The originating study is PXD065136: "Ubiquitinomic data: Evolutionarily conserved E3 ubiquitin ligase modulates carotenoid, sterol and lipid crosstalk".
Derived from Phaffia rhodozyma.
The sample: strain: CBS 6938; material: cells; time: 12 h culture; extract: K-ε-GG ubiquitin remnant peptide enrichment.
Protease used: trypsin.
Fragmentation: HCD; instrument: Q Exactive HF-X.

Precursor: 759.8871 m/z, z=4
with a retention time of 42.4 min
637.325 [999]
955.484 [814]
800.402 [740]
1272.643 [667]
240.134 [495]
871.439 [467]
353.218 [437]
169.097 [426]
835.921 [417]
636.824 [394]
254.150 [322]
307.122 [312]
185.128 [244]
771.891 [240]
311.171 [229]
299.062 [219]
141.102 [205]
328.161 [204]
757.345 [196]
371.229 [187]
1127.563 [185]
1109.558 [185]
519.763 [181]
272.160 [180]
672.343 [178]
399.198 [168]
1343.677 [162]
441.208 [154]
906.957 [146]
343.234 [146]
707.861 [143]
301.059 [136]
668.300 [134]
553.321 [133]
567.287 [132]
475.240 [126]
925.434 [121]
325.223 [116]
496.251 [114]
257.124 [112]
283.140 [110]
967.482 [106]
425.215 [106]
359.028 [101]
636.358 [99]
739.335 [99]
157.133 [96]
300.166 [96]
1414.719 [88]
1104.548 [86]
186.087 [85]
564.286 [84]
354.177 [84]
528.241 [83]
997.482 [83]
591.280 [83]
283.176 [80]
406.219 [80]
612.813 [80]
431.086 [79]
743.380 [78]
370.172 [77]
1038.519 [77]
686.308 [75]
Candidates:
1) LASVPSGGAASSAAPAAAGGAAAPAAEEK[+114.0429]KEEK (45%)
2) LASVPSGGAASSAAPAAAGGAAAPAAEEKK[+114.0429]EEK (35%)
3) LASVPSGGAASSAAPAAAGGAAAPAAEEKKEEK[+114.0429] (10%)
The peaks do not settle the modification site.
Species: Phaffia rhodozyma; Measured neutral mass: 3035.519 Da
Identified fragments under the best match: 1104.548 y8, 1272.643 y10, 636.824 y10²⁺, 1343.677 y11, 672.343 y11²⁺, 1414.719 y12, 707.861 y12²⁺, 743.380 y13²⁺, 771.891 y14²⁺, 800.402 y15²⁺, 835.921 y16²⁺, 871.439 y17²⁺, 906.957 y18²⁺, 955.484 y19²⁺, 637.325 y19³⁺, 185.128 b2, 272.160 b3, 371.229 b4, 1127.563 b14, 254.150 b3-H2O, 353.218 b4-H2O, 967.482 b12-H2O, 1038.519 b13-H2O, 1109.558 b14-H2O, 157.133 a2, 343.234 a4, 141.102 int AP-CO, 169.097 int AP, 186.087 int GGA, 240.134 int AAP, 257.124 int GGAA, 311.171 int AAPA, 370.172 int PSGGA, 425.215 int PAAAGG, 441.208 int PSGGAA